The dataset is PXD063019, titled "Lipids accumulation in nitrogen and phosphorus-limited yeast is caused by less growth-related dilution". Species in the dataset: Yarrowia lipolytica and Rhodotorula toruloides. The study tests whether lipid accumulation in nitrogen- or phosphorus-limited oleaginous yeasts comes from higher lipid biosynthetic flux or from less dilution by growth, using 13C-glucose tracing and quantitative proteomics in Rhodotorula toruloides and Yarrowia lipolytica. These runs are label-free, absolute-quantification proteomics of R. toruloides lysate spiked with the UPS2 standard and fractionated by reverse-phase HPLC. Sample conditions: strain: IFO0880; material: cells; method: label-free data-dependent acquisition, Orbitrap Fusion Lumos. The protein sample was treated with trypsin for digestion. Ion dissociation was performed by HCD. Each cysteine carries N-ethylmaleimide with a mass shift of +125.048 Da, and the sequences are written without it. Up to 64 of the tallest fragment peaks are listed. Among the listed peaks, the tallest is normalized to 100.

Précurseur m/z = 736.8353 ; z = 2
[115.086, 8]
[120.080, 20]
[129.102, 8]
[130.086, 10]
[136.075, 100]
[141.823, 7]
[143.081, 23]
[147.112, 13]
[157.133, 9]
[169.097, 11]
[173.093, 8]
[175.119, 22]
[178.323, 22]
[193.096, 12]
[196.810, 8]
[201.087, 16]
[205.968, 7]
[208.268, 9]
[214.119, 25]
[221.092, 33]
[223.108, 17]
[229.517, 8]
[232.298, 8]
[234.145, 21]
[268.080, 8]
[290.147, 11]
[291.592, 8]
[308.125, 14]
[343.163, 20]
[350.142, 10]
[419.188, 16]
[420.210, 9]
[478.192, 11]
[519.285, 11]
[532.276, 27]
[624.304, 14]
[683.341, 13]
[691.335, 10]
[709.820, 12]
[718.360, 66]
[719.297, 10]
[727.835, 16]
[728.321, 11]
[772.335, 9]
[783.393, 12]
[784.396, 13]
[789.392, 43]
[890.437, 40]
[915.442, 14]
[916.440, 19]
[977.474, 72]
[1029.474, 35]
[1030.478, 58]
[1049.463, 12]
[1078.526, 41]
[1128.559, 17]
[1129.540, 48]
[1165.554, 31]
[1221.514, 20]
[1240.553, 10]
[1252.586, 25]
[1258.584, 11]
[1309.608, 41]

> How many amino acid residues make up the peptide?
Peptide length = 13 residues.

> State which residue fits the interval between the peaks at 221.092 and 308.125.
Here the gap is 87.033, a match for serine (S) with its residue mass of 87.032.

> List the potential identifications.
YGSSTSTAWLEDR, 0.99

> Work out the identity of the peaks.
- y1 +R, 175.119
- y2 +D, 290.147
- y3 +E, 419.188
- y4 +L, 532.276
- y5 +W, 718.360
- y6 +A, 789.392
- y7 +T, 890.437
- y8 +S, 977.474
- y9 +T, 1078.526
- y10 +S, 1165.554
- y11 +S, 1252.586
- y12 +G, 1309.608
- b2 +YG, 221.092
- b3 +S, 308.125
- b5-H2O, 478.192
- a2, 193.096
- p-H2O++, 727.835
- p-NH3++, 728.321
- int. TA, 173.093
- imm Y, 136.075

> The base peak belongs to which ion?
The ion observed at m/z 136.075 is imm Y. It represents the immonium ion of tyrosine.

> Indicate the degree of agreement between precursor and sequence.
Error -1.3 ppm vs. calculated m/z 736.8362.

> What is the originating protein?
RHTO0S13e01376g1_1 (RHTO0S_13e01376g, A0A061BBP9, Rhodotorula toruloides), residues 42 to 54; it is shared, with other genes numbering 1.